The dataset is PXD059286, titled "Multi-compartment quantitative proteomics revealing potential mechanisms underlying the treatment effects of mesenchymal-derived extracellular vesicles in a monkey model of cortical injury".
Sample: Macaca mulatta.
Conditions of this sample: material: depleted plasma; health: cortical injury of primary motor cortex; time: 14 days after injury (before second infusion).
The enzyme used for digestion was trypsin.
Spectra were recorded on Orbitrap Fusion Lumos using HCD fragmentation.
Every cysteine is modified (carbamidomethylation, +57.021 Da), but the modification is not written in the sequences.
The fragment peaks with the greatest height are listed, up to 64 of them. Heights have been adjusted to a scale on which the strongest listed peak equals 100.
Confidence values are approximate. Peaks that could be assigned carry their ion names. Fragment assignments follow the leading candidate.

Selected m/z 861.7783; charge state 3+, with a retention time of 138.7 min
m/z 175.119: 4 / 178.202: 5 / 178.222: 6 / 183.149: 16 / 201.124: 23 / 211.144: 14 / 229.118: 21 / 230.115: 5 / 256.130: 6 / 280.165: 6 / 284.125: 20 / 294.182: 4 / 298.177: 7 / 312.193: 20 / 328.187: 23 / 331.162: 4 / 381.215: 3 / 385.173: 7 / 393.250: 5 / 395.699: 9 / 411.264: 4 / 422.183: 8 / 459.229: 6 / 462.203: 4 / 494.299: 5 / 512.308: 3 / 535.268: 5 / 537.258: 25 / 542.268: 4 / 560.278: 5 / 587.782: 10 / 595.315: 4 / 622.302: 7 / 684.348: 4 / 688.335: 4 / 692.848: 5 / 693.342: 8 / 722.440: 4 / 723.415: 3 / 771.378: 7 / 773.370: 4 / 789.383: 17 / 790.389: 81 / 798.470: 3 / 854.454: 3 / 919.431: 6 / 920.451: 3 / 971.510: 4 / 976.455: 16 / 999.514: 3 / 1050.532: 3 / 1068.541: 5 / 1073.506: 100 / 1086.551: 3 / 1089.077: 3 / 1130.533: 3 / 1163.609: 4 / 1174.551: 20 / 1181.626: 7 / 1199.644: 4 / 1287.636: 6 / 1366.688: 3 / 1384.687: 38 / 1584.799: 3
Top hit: not identified